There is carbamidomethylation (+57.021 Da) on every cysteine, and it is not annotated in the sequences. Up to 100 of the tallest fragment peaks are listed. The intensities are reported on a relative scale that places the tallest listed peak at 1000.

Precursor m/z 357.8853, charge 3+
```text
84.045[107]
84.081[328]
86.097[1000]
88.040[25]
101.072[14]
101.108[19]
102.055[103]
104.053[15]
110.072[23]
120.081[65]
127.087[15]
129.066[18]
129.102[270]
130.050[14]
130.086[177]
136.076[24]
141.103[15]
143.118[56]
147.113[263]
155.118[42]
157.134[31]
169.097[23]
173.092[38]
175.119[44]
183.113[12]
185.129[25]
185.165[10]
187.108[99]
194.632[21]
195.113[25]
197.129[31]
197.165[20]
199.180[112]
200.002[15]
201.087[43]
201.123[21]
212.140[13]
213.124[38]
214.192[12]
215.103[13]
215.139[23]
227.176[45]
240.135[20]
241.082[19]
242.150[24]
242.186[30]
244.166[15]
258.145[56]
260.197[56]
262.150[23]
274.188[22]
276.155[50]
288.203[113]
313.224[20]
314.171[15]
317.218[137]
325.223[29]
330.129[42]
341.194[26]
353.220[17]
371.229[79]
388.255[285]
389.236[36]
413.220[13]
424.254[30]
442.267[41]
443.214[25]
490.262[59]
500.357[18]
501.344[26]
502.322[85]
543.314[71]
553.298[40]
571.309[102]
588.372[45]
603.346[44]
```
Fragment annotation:
* 84.045 = imm. E-H2O
* 84.081 = imm. K-NH3
* 86.097 = imm. L/I
* 101.072 = AG-CO internal
* 101.108 = a(1)
* 102.055 = imm. E
* 129.066 = AG internal
* 129.102 = y(1)-H2O
* 130.086 = y(1)-NH3
* 147.113 = y(1)
* 157.134 = IA-CO internal
* 173.092 = AE-CO internal
* 185.129 = IA internal
* 194.632 = y(4) 2+
* 201.087 = AE internal
* 213.124 = b(4)-NH3 2+
* 214.192 = a(2)
* 242.150 = IAG internal
* 242.186 = b(2)
* 260.197 = y(2)
* 313.224 = b(3)
* 314.171 = IAE internal
* 317.218 = y(3)
* 330.129 = AEE internal
* 371.229 = y(4)-NH3
* 388.255 = y(4)
* 424.254 = b(4)-H2O
* 442.267 = b(4)
* 443.214 = IAEE internal
* 501.344 = y(5)
* 543.314 = a(5)
* 553.298 = b(5)-H2O
* 571.309 = b(5)
Assignment: KIAEEIAGIK
Reliability: 99%
Not ruled out: none
PTMs: none
Elemental formula: C48H86N12O15
Mass error: +0.5 ppm
Matched intensity: 70%
Backbone bonds with an ion: 8 of 9
Protein: Uncharacterized protein (FUT82_10830, A0A0B7GVH1)
Location: 374-383
Observed mass: 1070.634 Da
Residues whose order the peaks leave open: K1-I2

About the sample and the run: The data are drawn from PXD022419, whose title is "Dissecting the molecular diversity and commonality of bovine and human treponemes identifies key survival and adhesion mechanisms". Sample conditions: organism: Treponema phagedenis; material: cell pellet. Protein cleavage by trypsin. Spectrometer: Q Exactive.